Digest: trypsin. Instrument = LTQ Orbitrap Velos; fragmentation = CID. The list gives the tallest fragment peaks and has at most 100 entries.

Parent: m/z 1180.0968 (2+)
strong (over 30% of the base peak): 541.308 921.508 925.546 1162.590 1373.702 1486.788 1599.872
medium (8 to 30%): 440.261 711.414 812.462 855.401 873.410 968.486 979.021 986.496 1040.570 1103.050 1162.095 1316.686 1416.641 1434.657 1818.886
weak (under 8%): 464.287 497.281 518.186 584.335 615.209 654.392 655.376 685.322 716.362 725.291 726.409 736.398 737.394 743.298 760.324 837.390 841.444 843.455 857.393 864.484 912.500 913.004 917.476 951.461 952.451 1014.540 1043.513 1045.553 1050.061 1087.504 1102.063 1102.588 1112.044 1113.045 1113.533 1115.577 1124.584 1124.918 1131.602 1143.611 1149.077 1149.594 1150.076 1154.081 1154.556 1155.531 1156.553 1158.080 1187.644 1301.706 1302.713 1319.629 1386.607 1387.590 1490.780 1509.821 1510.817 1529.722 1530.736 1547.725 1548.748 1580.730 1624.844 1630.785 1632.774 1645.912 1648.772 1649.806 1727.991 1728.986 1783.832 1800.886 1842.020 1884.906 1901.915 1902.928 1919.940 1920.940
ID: EMAADNKLLGEFDLTGITPAPR
Certainty: high
Modifications: none; Formula: C103H167N27O34S; Calculated monoisotopic mass: 2358.1889 Da; Bonds covered: 18 of 21; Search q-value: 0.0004
Labelled peaks:
mz,ion
440.261,y4
518.186,b5
541.308,y5
615.209,b6-NH3
654.392,y6
711.414,y7
743.298,b7-NH3
760.324,b7
812.462,y8
855.401,b8-H2O
864.484,y16²⁺
873.410,b8
912.500,y17-H2O²⁺
913.004,y17-H2O²⁺ 13C
921.508,y17²⁺
925.546,y9
951.461,b18-H2O²⁺
968.486,b9-H2O
979.021,y18²⁺
986.496,b9
1014.540,y19²⁺
1040.570,y10
1043.513,b10
1050.061,y20²⁺
1115.577,y21²⁺
1154.556,b11-H2O
1155.531,b11-NH3
1187.644,y11
1316.686,y12
1319.629,b12
1373.702,y13
1416.641,b13-H2O
1434.657,b13
1486.788,y14
1529.722,b14-H2O
1530.736,b14-H2O 13C
1547.725,b14
1599.872,y15
1630.785,b15-H2O
1648.772,b15
1800.886,b17-H2O
1818.886,b17
1842.020,y17
1901.915,b18-H2O
1902.928,b18-NH3
1919.940,b18
1920.940,b18 13C